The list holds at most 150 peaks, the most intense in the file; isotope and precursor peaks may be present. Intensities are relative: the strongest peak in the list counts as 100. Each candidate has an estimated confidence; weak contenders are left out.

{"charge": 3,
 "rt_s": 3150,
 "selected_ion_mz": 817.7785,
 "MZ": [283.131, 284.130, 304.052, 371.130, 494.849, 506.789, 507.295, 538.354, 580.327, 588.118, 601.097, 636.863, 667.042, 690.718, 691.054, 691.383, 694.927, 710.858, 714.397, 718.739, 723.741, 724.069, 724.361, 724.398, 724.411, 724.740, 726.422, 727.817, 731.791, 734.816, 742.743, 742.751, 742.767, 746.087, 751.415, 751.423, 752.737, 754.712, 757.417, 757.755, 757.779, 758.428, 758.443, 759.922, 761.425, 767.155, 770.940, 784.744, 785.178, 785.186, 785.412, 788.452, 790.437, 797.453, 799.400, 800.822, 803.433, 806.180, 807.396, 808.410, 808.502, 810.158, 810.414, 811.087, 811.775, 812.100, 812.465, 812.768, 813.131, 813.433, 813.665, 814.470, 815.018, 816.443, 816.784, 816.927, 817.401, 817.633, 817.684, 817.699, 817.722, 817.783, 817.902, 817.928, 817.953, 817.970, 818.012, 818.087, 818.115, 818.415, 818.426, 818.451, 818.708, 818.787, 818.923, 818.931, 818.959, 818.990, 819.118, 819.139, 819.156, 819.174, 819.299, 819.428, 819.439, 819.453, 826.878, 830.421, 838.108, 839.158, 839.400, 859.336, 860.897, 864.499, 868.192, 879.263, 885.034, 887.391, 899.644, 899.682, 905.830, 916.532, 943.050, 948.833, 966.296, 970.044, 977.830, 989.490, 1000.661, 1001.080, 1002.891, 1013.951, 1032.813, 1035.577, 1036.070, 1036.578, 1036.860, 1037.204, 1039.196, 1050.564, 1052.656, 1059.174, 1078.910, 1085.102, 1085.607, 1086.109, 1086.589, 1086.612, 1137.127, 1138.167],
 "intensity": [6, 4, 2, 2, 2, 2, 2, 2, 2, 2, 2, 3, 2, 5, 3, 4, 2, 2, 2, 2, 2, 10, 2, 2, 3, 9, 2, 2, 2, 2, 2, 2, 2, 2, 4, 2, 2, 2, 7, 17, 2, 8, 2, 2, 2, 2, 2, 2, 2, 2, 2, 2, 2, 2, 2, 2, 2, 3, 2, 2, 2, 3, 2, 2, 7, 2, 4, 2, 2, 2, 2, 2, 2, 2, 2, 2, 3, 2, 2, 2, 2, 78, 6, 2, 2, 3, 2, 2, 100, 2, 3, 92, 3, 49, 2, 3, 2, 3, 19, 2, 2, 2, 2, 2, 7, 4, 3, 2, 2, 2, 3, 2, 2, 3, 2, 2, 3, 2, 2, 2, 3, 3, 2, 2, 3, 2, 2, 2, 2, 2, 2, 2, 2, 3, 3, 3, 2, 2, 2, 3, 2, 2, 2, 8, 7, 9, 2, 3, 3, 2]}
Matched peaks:
283.131  y2
506.789  b9^2
507.295  b9^2 iso1
580.327  b10^2
636.863  b11^2
724.361  y6
757.417  a7
785.412  b7
811.775  parent-18^3
817.783  parent^3
819.439  y7-18
864.499  b15^2
1035.577  b18^2
1036.070  b18^2 iso1
1036.578  b18^2 iso2
1050.564  y9
1085.102  b19^2
1085.607  b19^2 iso1
1086.109  b19^2 iso2
1086.612  b19^2 iso3
Peptide matches: {"EETRGVLKVFLENVIRDAVTY": 0.90}
Molecular formula: C110H179N29O34 | Calculated mass: 2450.3169 Da | Error: -1.3 ppm | Explained intensity: 22% | Cleavages seen: 8 of 20 | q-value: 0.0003 | Observed mass: 2450.314 Da

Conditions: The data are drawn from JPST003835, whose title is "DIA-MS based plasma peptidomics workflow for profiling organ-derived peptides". Sample source (organism): Mus musculus. Sample details: material: muscle; extract: endogenous peptide extract. The peptides were not produced by a protease digestion step. What were the spectra measured on? timsTOF HT.